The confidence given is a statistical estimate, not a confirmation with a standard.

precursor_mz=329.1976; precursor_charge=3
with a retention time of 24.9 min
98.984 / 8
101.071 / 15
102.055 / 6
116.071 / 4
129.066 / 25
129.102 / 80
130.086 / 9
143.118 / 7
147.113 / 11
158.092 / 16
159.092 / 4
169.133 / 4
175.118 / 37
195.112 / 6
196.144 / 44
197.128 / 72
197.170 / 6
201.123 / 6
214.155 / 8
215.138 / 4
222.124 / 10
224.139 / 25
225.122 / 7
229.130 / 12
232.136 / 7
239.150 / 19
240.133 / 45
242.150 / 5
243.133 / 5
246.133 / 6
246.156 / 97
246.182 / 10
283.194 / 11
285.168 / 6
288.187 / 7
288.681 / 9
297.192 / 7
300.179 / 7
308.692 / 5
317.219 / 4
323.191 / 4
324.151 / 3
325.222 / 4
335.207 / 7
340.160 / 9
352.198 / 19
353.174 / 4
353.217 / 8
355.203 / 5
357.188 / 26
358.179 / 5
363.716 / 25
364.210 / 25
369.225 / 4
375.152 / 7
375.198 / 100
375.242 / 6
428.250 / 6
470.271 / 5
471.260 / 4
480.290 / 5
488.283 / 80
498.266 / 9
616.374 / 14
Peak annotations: 175.118 is y1+ +R | 246.156 is y2+ +A | 375.198 is y3+ +E | 488.283 is y4+ +L | 616.374 is y5+ +K | 308.692 is y5++ | 242.150 is b2+ +QI | 158.092 is y1-NH3+ | 229.130 is y2-NH3+ | 357.188 is y3-H2O+ | 470.271 is y4-H2O+ | 471.260 is y4-NH3+ | 300.179 is y5-NH3++ | 363.716 is y6-H2O++ | 364.210 is y6-NH3++ | 224.139 is b2-H2O+ | 225.122 is b2-NH3+ | 352.198 is b3-H2O+ | 480.290 is b4-H2O+ | 297.192 is b5-H2O++ | 101.071 is a1+ | 214.155 is a2+ | 323.191 is prec-H2O+++ | 215.138 is internal-LE-CO | 243.133 is internal-LE | 102.055 is imm(E)
Match: QIQKLEAR
Probability correct: 0.50
Runners-up: QLQKLEAR 0.50
Mass alone cannot separate the I and L versions.
Precursor neutral mass: 984.571 Da

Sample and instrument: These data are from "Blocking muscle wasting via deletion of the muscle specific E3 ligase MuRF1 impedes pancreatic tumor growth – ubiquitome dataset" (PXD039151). Taxonomy: Mus musculus. The sample: material: tibialis anterior muscle (pooled); extract: diGly (K-ε-GG) ubiquitin remnant peptide enrichment. Digested with trypsin. The instrument was Orbitrap Fusion Lumos, and the fragmentation method was HCD.